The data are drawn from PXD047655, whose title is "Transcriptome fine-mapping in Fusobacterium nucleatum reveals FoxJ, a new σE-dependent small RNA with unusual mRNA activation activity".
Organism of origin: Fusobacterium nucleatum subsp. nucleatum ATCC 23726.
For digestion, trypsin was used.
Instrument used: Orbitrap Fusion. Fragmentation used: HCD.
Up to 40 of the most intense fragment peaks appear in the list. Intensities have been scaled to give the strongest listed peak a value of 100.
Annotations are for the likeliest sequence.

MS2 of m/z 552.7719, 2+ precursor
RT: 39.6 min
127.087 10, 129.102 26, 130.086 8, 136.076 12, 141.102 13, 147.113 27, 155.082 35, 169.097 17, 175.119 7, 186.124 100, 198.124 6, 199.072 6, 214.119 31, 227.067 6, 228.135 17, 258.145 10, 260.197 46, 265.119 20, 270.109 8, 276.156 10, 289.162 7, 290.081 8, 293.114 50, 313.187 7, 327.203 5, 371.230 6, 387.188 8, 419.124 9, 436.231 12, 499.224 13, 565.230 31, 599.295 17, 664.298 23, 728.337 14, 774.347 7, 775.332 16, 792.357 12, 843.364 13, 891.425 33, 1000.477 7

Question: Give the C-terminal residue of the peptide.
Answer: K, that is, lysine.

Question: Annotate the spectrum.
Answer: 147.113 (y1), 276.156 (y2), 565.230 (y4), 664.298 (y5), 792.357 (y6), 891.425 (y7), 214.119 (b2), 313.187 (b3), 129.102 (y1-H2O), 130.086 (y1-NH3), 258.145 (y2-H2O), 387.188 (y3-H2O), 774.347 (y6-H2O), 775.332 (y6-NH3), 186.124 (a2), 228.135 (int(VQ)), 290.081 (int(C(+57.02)E)), 327.203 (int(VVQ)), 419.124 (int(C(+57.02)EE))

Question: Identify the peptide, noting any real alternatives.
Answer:
  NVVQVC(+57.02)EEK (99%)

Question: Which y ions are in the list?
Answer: y1, y2, y4, y5, y6 and y7.

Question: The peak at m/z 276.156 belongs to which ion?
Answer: For m/z 276.156, the assignment is y2: the last 2 residues (EK), charge 1+.

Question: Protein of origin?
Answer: NAD dependent epimerase/dehydratase family protein (HMPREF0397_1015, D5RCT0), residues 95 to 103.

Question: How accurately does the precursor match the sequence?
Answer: That is an error of +1.0 ppm, since the calculated m/z is 552.7713.